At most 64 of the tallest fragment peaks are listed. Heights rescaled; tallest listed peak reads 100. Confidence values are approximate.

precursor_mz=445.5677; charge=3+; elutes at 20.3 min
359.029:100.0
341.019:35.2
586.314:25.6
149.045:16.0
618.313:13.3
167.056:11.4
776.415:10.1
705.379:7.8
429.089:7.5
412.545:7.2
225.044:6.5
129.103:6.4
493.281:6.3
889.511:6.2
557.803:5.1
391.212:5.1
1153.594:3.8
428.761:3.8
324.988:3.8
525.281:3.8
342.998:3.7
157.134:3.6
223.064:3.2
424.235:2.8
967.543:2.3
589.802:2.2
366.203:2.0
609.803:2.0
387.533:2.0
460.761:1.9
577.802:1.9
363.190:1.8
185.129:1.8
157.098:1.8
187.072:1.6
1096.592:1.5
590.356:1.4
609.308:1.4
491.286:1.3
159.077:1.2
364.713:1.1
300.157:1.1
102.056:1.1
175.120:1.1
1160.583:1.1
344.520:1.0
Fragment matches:
ion	m/z
E immonium	102.056
a(2)	129.103
b(2)	157.098
y(1)	175.120
y(10)^3	412.545
parent-CH4SO^3	424.235
y(7)-CH4SO^2	428.761
y(7)^2	460.761
y(8)-CH4SO^2	493.281
y(8)^2	525.281
y(9)-CH4SO^2	557.803
y(10)-CH4SO^2	586.314
y(9)^2	589.802
y(10)-H2O^2	609.308
y(10)-NH3^2	609.803
y(10)^2	618.313
b(10)	1160.583
Top hit: VGEEKM(ox)SLRNR
Reliability: 90%
Matched intensity: 26% | Backbone bonds with an ion: 5 of 10 | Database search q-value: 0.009 | Species: Homo sapiens | Precursor neutral mass: 1333.681 Da | Order not shown by the fragments: K5-N10

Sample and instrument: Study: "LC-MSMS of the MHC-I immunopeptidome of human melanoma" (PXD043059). Sampled organism(s): Homo sapiens. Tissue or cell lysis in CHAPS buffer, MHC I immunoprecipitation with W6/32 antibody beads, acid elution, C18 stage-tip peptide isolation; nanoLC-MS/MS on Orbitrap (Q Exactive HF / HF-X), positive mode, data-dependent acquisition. Sample conditions: extract: MHC class I immunoprecipitated peptides. The peptides under study were measured in the absence of a protease digestion step.